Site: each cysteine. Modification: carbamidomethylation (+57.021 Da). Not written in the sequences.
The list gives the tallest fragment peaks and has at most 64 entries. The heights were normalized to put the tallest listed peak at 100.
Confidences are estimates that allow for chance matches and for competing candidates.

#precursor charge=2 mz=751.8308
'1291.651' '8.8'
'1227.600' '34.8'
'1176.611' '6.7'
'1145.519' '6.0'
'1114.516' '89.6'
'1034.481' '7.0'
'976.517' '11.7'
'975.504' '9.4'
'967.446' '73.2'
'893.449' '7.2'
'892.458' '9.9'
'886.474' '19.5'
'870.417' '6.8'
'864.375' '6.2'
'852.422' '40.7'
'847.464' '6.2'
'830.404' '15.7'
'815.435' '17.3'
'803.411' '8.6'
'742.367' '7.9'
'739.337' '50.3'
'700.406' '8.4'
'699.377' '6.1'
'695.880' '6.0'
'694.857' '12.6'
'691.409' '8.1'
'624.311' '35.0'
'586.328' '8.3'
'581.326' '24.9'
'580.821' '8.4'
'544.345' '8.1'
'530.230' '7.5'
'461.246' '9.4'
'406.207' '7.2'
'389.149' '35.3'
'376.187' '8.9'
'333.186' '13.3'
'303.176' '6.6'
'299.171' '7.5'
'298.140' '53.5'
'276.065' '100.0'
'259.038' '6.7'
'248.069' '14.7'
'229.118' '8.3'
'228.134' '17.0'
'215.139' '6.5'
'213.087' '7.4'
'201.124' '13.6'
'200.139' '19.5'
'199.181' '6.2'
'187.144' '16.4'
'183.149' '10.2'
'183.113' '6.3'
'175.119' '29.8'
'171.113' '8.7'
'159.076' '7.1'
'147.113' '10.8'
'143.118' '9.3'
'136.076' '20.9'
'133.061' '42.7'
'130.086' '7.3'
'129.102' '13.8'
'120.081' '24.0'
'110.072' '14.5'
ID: DCLFDIDYQGTR
Confidence in the match: almost certain, 99%
Modifications: only the fixed ones; Chemical formula: C64H95N17O23S; Theoretical neutral mass: 1501.6507 Da; Precursor error: -2.5 ppm; Explained intensity: 53%; Bond coverage: 9 of 11; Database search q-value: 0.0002; Protein: Guanylate kinase (gmk, A0ABX6EJW6); Order taken from the database: D1-C2, G10-T11
Peak assignments: imm(F) at 120.081 | imm(Y) at 136.076 | int GT at 159.076 | y1 at 175.119 | int DI-CO at 201.124 | int DI at 229.118 | a2 at 248.069 | b2 at 276.065 | y3 at 333.186 | int LFD at 376.187 | b3 at 389.149 | y4 at 461.246 | y5 at 624.311 | y6 at 739.337 | y7 at 852.422 | y8 at 967.446 | y9 at 1114.516 | y10 at 1227.600

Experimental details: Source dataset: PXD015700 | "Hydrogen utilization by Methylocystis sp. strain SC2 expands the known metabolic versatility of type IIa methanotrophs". Sample: Methylocystis hydrogenophila. Sample conditions: strain: SC2; material: cells. Proteins were cut into peptides with trypsin. What were the spectra measured on? Q Exactive.